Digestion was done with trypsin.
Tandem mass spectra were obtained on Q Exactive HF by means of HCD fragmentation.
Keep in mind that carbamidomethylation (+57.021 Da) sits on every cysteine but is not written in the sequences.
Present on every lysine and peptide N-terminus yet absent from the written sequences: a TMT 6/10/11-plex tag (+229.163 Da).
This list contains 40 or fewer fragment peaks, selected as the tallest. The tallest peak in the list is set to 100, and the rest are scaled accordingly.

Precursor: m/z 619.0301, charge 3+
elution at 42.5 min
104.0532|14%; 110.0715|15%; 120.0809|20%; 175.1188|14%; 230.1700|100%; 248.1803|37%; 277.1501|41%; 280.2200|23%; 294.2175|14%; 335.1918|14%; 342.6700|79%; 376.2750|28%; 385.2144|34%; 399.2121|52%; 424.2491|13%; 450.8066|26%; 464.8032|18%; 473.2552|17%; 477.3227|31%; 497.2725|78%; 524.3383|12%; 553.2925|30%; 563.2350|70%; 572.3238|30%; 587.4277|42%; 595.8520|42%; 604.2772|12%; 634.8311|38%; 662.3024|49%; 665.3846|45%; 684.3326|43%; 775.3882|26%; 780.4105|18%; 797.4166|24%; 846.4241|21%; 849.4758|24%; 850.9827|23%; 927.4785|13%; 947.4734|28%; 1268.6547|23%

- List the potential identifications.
  1. KPPFFDGMTK (prob. 99%)

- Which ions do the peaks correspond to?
  376.28 (y1), 477.32 (y2), 665.38 (y4), 780.41 (y5), 927.48 (y6), 1268.65 (y9), 634.83 (y9(2+)), 587.43 (b1), 294.22 (b1(2+)), 464.80 (b4(2+)), 595.85 (b6(2+)), 604.28 (internal PPFFD), 104.05 (immonium M), 120.08 (immonium F), 230.17 (tag ion)

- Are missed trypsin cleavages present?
  Missed sites: 0.